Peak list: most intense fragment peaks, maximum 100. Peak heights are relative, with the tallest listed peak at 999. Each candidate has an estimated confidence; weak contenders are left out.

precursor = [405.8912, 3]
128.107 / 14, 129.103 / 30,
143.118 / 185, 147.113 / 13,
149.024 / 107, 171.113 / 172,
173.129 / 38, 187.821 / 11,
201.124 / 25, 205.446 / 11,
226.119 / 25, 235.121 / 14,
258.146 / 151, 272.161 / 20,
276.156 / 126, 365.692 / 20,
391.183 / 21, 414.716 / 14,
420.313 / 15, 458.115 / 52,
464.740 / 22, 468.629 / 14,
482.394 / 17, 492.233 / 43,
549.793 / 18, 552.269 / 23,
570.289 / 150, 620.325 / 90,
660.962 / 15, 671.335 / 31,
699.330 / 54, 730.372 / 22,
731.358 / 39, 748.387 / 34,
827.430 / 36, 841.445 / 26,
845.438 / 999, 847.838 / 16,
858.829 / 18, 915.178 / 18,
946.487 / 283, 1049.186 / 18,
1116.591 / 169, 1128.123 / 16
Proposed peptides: {"VAVTPQKTDEK": "confident, 99%"}
Modified residues: none; Elemental formula: C52H90N14O19; Calculated mass: 1214.6507 Da; Measured neutral mass: 1214.652 Da
Assignments:
129.103,y1-H2O
143.118,a2
147.113,y1
171.113,b2
173.129,internal-VT-CO
201.124,internal-VT
226.119,internal-PQ
258.146,y2-H2O
272.161,internal-AVT
276.156,y2
365.692,y6-H2O 2+
391.183,y3
464.740,y8-H2O 2+
492.233,y4
549.793,y10-H2O 2+
570.289,internal-PQKTD
620.325,y5
699.330,internal-PQKTDE
730.372,y6-H2O
731.358,y6-NH3
748.387,y6
827.430,y7-H2O
845.438,y7
946.487,y8
1116.591,y10

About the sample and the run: The sample was sourced from Arabidopsis thaliana. Recorded for this sample: strain: Col-0; extract: anti-YFP co-immunoprecipitate. The digest was prepared with trypsin. The experiment used Q Exactive as its mass spectrometer. Fragment peaks have been charge-reduced to 1+ wherever their charge could be determined.